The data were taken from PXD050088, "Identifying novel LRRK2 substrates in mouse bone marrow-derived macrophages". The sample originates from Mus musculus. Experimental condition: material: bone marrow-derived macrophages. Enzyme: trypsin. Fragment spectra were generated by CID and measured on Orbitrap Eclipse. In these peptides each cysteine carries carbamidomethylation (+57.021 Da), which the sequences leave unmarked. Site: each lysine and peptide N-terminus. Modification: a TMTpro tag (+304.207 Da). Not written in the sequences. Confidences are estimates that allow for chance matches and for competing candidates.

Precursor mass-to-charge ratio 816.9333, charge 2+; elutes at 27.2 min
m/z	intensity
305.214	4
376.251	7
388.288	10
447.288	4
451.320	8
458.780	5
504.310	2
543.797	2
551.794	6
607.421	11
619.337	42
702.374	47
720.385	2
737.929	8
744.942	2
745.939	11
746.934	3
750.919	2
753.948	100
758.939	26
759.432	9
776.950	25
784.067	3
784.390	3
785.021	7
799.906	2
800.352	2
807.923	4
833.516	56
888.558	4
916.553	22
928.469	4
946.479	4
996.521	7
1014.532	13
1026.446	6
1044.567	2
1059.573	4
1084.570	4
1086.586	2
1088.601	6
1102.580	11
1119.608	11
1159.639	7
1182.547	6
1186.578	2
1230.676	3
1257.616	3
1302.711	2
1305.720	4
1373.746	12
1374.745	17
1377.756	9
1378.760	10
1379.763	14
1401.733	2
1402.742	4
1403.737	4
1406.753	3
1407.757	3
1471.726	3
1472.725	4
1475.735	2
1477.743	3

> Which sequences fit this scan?
AAGDT[+79.9663]PERK, near certain, 99%

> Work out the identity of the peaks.
- y1, 451.320
- y2, 607.421
- y4, 833.516
- y5, 1014.532
- y7, 1186.578
- y8, 1257.616
- b1, 376.251
- b2, 447.288
- b3, 504.310
- b4, 619.337
- b5, 800.352
- b7, 1026.446
- b8, 1182.547
- y5-H3PO4, 916.553
- y5-H2O, 996.521
- y5-H3PO4++, 458.780
- y7-H3PO4, 1088.601
- y8-H3PO4, 1159.639
- b5-H3PO4, 702.374
- b7-H3PO4, 928.469
- b8-H3PO4, 1084.570
- precursor-H2O++, 807.923
- intact tag, 305.214

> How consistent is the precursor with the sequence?
The m/z calculates to 816.9337, so the error is -0.5 ppm.

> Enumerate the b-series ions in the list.
b1, b2, b3, b4, b5, b7 and b8.